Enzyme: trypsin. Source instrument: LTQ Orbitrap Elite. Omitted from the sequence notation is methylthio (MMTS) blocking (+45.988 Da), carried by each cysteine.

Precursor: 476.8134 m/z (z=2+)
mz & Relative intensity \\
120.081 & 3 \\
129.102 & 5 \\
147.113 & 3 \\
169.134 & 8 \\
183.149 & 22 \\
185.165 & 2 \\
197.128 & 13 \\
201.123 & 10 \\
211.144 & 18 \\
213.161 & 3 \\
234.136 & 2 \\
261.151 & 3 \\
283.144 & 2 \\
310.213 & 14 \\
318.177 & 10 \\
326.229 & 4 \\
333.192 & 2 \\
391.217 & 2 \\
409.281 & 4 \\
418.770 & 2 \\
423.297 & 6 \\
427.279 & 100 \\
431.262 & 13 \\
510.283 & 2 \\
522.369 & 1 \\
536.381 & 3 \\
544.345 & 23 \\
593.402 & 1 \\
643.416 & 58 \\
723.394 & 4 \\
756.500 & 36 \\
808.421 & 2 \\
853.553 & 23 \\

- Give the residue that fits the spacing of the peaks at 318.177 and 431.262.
  The difference is 113.085, which corresponds to leucine or isoleucine (L/I), residue mass 113.084.

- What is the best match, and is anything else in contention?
  1. VPIVILGNK [confident]

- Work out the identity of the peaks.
  - 129.102: y1-18
- 147.113: y1
- 169.134: a2
- 183.149: PI-28 internal
- 185.165: IV-28 internal
- 197.128: b2
- 211.144: PI internal
- 213.161: IV internal
- 310.213: b3
- 318.177: y3
- 409.281: b4
- 418.770: y8-17(2+)
- 423.297: PIVI internal
- 427.279: y8(2+)
- 431.262: y4
- 522.369: b5
- 536.381: PIVIL internal
- 544.345: y5
- 593.402: PIVILG internal
- 643.416: y6
- 756.500: y7
- 853.553: y8

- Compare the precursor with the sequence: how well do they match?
  +0.6 ppm, based on a calculated m/z of 476.8131.